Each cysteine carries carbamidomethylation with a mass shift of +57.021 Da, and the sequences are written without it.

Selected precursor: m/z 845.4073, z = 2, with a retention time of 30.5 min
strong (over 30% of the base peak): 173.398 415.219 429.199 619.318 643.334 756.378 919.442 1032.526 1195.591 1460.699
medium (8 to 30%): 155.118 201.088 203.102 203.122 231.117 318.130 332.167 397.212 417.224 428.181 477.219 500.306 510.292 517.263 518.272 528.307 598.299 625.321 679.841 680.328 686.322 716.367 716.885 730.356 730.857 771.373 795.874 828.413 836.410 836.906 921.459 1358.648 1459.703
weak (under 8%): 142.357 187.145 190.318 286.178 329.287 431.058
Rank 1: VMTYYLYHTTNAGR 99%
Mods: none
Monoisotopic mass: 1688.7981 Da
Matched intensity: 63%
Bond coverage: 10 of 13
Source protein: Ycf48-like protein (hcf1364, A0A0D8FQT2)
Protein's organism: Ferrimicrobium acidiphilum
Neutral mass: 1688.800 Da
Order taken from the database: N11-R14
Interpreted peaks: 203.10 internal TT; 203.12 a2; 231.12 b2; 332.17 b3; 417.22 y4; 428.18 internal TYY; 477.22 b4-H2O; 518.27 y5; 598.30 y10²⁺; 619.32 y6; 730.36 y12²⁺; 730.86 y12²⁺ 13C; 756.38 y7; 771.37 b6; 795.87 y13²⁺; 836.41 parent-H2O²⁺; 836.91 parent-H2O²⁺ 13C; 919.44 y8; 1032.53 y9; 1195.59 y10; 1358.65 y11; 1459.70 y12; 1460.70 y12 13C

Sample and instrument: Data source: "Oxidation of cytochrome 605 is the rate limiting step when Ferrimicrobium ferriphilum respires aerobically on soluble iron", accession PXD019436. Sample from Ferrimicrobium acidiphilum DSM 19497. Sample conditions: run type: fraction series; strain: DSM 19497; material: cells; fraction: basic reverse phase fraction 03. Peptides were produced with trypsin as the protease. The spectra come from Orbitrap Fusion, and fragmentation was by HCD.